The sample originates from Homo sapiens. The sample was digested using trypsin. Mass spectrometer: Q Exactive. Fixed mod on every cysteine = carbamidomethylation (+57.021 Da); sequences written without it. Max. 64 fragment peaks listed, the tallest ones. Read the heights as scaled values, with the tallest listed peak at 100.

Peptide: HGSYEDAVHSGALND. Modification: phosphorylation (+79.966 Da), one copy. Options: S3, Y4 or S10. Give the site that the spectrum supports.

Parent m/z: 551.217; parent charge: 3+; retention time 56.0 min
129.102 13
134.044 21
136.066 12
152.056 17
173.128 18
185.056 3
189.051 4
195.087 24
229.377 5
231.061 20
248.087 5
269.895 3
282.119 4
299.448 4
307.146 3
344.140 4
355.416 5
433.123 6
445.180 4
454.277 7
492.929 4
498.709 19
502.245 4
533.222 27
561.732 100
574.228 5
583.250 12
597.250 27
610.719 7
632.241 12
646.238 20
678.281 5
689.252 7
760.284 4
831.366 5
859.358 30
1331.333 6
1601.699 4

S10 accounts for b9^2 at 498.709, b6 at 689.252 and b8 at 859.358, which Y4 cannot do. There is a fit between b9^2 at 498.709, b6 at 689.252 and b8 at 859.358 and S10, and none between b9^2 at 498.709, b6 at 689.252 and b8 at 859.358 and S3. With the modification at S10, the peptide reads HGSYEDAVHS[Phospho]GALND.

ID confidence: 99%
Ions assigned: y1 (134.044), b2 (195.087), y2-NH3 (231.061), y2 (248.087), b3 (282.119), y3-NH3 (344.140), internal HS[Phospho]GA (433.123), b4 (445.180), b9^2 (498.709), b10-H3PO4^2 (533.222), b11-H3PO4^2 (561.732), b5 (574.228), b12-H3PO4^2 (597.250), b11^2 (610.719), b12^2 (646.238), b6 (689.252), b7 (760.284), a8 (831.366), b8 (859.358)